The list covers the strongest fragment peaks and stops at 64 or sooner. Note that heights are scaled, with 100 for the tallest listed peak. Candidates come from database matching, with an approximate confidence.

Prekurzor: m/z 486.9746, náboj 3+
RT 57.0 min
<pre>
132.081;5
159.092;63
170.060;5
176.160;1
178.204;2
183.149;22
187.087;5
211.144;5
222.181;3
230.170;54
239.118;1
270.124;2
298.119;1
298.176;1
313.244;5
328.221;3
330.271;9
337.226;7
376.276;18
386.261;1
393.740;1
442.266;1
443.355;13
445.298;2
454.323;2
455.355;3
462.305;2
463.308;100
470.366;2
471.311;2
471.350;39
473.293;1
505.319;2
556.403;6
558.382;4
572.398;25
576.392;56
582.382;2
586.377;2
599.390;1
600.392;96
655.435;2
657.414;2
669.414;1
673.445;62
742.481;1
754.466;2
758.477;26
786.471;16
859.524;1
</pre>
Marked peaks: 376.276: y1 +K[TMT6plex], 463.308: y2 +S, 576.392: y3 +L, 673.445: y4 +P, 337.226: y4²⁺, 859.524: y5 +W, 471.350: b2 +K[TMT6plex]L, 600.392: b3 +E, 786.471: b4 +W, 393.740: b4²⁺, 442.266: b5²⁺ +P, 445.298: y2-H2O, 558.382: y3-H2O, 655.435: y4-H2O, 328.221: y4-H2O²⁺, 454.323: b2-NH3, 582.382: b3-H2O, 330.271: a1, 443.355: a2, 572.398: a3, 758.477: a4, 183.149: int PL-CO, 211.144: int PL, 298.176: int PLS, 159.092: Imm-W, 230.170: tag ion
Best match: K[TMT6plex]LEWPLSK[TMT6plex]
Chance of being right: 80%
Next best: [TMT6plex]-KLEWPLSK[TMT6plex] (15%)
Too few site-determining ions to place the modification firmly.
Protein: Glyoxalase domain-containing protein 4 (Glod4, Q9CPV4)
Precursor neutral mass: 1457.902 Da

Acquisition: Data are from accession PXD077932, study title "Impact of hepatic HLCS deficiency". The sample was taken from Mus musculus. Sample conditions: run type: fraction series; material: liver; genotype: Hlcs floxed; time: 24 h fasted; tmt mix: eGFP-injected control and iCre-injected Hlcs liver knockout; fraction: 11. Proteolysis: trypsin. The instrument was Orbitrap Fusion Lumos, and the fragmentation method was HCD.